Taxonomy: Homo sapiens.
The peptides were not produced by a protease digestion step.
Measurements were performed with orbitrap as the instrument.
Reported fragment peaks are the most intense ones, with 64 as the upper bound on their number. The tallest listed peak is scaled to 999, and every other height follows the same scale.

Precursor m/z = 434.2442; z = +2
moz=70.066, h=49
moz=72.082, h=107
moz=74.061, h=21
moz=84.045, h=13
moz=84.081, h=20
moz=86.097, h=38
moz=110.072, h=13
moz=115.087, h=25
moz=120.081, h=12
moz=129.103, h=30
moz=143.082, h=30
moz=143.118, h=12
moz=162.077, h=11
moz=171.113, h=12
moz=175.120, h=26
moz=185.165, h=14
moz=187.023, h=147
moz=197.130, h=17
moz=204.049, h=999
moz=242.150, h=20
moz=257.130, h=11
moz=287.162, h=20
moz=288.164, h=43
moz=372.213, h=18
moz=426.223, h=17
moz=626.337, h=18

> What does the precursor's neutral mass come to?
866.474 Da, found by subtracting 1.00728 from the m/z and multiplying the difference by 2.

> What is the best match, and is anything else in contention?
1. AAVLSHNR (prob. 98%)

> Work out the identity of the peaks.
175.120 (y1), 426.223 (y3), 257.130 (y4^2), 626.337 (y5), 143.082 (b2), 242.150 (b3), 115.087 (a2), 72.082 (immonium V), 86.097 (immonium L/I), 110.072 (immonium H)